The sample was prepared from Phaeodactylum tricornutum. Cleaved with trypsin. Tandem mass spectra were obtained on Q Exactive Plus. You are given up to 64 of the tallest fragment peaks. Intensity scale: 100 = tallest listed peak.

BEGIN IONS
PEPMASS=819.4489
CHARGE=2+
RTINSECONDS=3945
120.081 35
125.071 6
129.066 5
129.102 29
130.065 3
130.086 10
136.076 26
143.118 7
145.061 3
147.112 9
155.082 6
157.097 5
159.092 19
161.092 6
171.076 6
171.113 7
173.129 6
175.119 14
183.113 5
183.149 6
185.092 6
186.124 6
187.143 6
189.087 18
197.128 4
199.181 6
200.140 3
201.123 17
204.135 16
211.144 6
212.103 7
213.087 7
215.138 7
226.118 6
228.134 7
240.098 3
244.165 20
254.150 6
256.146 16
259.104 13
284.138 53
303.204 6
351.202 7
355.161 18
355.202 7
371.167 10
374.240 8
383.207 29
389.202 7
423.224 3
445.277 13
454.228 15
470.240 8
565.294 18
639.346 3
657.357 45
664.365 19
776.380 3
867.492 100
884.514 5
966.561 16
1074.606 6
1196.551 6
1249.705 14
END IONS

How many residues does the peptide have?
The peptide is 16 residues long.

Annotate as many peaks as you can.
147.11,y1 +K
204.14,y2 +G
303.20,y3 +V
374.24,y4 +A
445.28,y5 +A
657.36,y7 +PD
867.49,y9 +PL
966.56,y10 +V
1249.71,y12 +PW
189.09,b2 +TS
389.20,b4 +LS
129.10,y1-18
130.09,y1-17
186.12,y2-18
639.35,y7-18
171.08,b2-18
161.09,a2
228.13,internal AVG
355.16,internal PDAA
383.21,internal PWV
423.22,internal PLPD
454.23,internal PDAAV
470.24,internal SPWV
565.29,internal PLPDAA
159.09,Imm-W

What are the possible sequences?
TSLSPWVPLPDAAVGK [99%]

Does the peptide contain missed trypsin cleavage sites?
No site was missed.

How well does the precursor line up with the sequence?
+0.5 ppm, based on a calculated m/z of 819.4485.